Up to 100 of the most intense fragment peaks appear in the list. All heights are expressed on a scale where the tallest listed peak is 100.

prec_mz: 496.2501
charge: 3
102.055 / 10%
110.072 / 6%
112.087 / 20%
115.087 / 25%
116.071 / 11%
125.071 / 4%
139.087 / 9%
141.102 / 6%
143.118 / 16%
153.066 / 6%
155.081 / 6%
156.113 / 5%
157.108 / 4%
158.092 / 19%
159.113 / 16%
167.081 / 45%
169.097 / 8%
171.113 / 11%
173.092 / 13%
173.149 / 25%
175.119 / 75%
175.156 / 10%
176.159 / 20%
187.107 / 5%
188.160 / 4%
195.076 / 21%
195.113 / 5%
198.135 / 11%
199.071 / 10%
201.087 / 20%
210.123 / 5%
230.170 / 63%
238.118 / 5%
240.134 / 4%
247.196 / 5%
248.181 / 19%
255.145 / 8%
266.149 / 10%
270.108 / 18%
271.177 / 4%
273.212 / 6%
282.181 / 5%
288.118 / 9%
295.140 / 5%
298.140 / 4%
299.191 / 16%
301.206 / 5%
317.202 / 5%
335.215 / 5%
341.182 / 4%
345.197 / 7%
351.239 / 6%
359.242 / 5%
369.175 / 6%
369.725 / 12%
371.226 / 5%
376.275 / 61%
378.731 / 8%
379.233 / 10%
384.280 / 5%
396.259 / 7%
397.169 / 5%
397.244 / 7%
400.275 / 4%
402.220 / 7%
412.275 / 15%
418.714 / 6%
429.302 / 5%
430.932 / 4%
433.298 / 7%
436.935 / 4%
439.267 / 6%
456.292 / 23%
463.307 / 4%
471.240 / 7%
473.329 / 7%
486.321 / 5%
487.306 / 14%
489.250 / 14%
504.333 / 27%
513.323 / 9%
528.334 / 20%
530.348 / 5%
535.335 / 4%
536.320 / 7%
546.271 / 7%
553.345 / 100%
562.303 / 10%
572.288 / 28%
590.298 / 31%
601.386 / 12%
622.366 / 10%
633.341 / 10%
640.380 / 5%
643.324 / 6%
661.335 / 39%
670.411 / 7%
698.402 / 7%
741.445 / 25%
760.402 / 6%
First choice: [TMT6plex]-S[Phospho]LTRS[Phospho]PPAIR [leaning, 80%]; else [TMT6plex]-SLT[Phospho]RS[Phospho]PPAIR [doubtful, 15%]
Too few site-determining ions to place the modification firmly.
Protein: Serine/arginine repetitive matrix protein 2 (SRRM2, Q9UQ35)
Taxon: Homo sapiens
Measured neutral mass: 1485.728 Da
Labelled peaks, taking the likeliest candidate:
112.087,imm. R-NH3
157.108,y1-H2O
158.092,y1-NH3
175.119,y1
230.170,intact tag
266.149,PPA internal
271.177,y2-NH3
282.181,PAI internal
335.215,b4-H3PO4++
359.242,y3
369.175,a1
379.233,PPAI internal
397.169,b1
412.275,b2-H3PO4
418.714,b5-H3PO4++
439.267,y4-NH3
456.292,y4
489.250,y8++
513.323,b3-H3PO4
536.320,y5-NH3
553.345,y5
622.366,y6-H3PO4

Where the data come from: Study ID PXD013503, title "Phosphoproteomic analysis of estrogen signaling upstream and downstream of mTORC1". Sample source (organism): Homo sapiens. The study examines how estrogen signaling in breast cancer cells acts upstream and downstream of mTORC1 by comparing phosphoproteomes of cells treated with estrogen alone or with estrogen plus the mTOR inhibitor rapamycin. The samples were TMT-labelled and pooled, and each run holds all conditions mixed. Conditions of this sample: strain: MCF-7; material: cells; mixed conditions: estrogen; estrogen plus rapamycin. Data were collected on Q Exactive.